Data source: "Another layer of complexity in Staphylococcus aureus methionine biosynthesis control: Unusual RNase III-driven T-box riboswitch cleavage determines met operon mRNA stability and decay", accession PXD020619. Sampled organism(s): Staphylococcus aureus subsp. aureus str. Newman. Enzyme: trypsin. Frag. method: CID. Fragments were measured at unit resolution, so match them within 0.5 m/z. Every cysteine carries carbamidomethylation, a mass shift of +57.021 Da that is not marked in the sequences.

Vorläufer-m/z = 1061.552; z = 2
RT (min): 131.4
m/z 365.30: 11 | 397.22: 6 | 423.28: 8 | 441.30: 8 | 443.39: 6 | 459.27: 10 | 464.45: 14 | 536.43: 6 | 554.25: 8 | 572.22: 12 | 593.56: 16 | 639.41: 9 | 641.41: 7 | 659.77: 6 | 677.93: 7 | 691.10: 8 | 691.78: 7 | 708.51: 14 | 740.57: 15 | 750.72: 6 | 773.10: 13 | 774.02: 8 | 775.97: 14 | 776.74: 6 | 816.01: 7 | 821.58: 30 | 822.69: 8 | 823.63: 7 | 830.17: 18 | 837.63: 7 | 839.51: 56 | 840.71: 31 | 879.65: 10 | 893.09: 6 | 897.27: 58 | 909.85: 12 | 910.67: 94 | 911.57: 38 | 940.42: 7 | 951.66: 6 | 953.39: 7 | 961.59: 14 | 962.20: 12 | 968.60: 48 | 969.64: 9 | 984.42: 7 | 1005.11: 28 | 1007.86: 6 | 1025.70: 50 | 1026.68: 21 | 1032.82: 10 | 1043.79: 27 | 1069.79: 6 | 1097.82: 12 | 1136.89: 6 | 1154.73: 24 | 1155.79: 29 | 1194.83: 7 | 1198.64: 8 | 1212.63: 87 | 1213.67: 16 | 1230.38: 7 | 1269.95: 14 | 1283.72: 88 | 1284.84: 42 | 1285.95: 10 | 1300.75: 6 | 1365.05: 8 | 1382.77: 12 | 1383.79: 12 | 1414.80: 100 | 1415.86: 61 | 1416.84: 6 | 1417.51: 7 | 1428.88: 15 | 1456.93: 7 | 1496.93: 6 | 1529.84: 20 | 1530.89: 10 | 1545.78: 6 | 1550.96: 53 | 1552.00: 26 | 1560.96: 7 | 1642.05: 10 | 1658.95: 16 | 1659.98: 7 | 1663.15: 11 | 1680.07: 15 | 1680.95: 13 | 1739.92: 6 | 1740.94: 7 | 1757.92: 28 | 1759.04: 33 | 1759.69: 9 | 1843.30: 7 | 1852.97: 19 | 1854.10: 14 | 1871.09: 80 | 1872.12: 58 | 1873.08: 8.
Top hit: ISEIEK(+8)MEEDGLFEVLPK(+8) (firm)
Cleavages seen: 15 of 17
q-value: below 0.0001
Protein match: Small ribosomal subunit protein uS2 (rpsB, A6QGF6)
Neutral mass: 2121.089 Da
Stretches of unproven order: G11-L12, P17-K18
What each peak is: 365.30 = y3 +LPK(+8), 464.45 = y4 +V, 593.56 = y5 +E, 740.57 = y6 +F, 910.67 = y8 +GL, 1025.70 = y9 +D, 1154.73 = y10 +E, 1283.72 = y11 +E, 1414.80 = y12 +M, 1550.96 = y13 +K(+8), 775.97 = y13 2+, 1680.07 = y14 +E, 897.27 = y15 2+ +I, 961.59 = y16 2+ +E, 1005.11 = y17 2+ +S, 443.39 = b4, 708.51 = b6 +EK(+8), 839.51 = b7 +M, 968.60 = b8 +E, 1212.63 = b10 +ED, 1382.77 = b12 +GL, 1529.84 = b13 +F, 1658.95 = b14 +E, 830.17 = b14 2+, 1757.92 = b15 +V, 879.65 = b15 2+, 1871.09 = b16 +L, 554.25 = b5-H2O, 821.58 = b7-H2O, 951.66 = b8-NH3, 1739.92 = b15-H2O, 1852.97 = b16-H2O, 822.69 = b7-H2O isotope, 840.71 = b7 isotope, 911.57 = y8 isotope, 969.64 = b8 isotope, 1026.68 = y9 isotope, 1213.67 = b10 isotope, 1284.84 = y11 isotope, 1383.79 = b12 isotope, 1415.86 = y12 isotope, 1530.89 = b13 isotope, 1552.00 = y13 isotope, 1659.98 = b14 isotope, 1680.95 = y14 isotope, 1759.04 = b15 isotope, 1854.10 = b16-H2O isotope, 1872.12 = b16 isotope